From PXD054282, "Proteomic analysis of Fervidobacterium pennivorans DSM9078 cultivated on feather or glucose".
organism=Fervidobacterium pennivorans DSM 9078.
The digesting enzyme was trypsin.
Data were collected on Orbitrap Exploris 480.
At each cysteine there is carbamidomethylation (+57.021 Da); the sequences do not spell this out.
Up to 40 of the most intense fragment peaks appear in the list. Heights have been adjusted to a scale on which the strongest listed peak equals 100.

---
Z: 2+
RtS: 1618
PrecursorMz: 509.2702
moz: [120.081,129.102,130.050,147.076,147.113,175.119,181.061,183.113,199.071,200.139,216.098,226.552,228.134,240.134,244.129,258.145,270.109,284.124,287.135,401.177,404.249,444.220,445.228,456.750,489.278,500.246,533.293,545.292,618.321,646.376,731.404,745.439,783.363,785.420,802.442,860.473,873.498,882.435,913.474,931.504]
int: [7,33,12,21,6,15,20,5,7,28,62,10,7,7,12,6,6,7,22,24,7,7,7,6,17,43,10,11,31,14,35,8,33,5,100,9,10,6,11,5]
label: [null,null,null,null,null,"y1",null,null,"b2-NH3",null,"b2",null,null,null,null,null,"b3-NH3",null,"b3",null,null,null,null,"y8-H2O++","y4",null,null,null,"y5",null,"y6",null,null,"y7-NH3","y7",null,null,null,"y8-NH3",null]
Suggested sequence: SQALENSLR 99%
Modifications: none; Mass error: +0.8 ppm; Bonds covered: 5 of 8; Organism: Fervidobacterium pennivorans
Likely interfering peptide: REDVPADVIEKEK [z=3] - y1 147.113, b3 401.177, y3 404.249, b4 500.246, y4 533.293, y5 646.376, b7 783.363, y7 860.473, b8 882.435, y8 931.504